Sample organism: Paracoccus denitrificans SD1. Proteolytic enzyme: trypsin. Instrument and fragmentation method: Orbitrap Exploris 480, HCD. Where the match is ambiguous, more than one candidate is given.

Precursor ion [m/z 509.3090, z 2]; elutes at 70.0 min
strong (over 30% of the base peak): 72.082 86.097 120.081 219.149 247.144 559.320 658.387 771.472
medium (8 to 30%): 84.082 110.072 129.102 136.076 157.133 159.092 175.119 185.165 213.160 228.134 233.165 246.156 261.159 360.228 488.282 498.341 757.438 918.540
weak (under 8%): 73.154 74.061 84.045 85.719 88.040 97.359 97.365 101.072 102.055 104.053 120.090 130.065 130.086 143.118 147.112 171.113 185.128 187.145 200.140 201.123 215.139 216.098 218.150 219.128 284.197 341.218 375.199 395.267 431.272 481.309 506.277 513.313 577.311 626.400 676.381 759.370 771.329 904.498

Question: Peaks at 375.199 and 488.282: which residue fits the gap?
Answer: Gap 113.083: leucine or isoleucine (L/I), residue mass 113.084.

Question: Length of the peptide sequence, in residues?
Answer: Peptide length = 9 residues.

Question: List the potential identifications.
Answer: VFLVALEAR (confidence 99%)

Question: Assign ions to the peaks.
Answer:
immonium V 72.082
immonium E-18 84.045
immonium L/I 86.097
immonium E 102.055
immonium F 120.081
int VA-28 143.118
int AL-28 157.133
int VA 171.113
y1 175.119
int AL 185.128
int LV-28 185.165
int LV 213.160
a2 219.149
int FL-28 233.165
y2 246.156
b2 247.144
int FL 261.159
int LVA 284.197
b3 360.228
y3 375.199
y4 488.282
y5 559.320
y6 658.387
y7 771.472
y8 918.540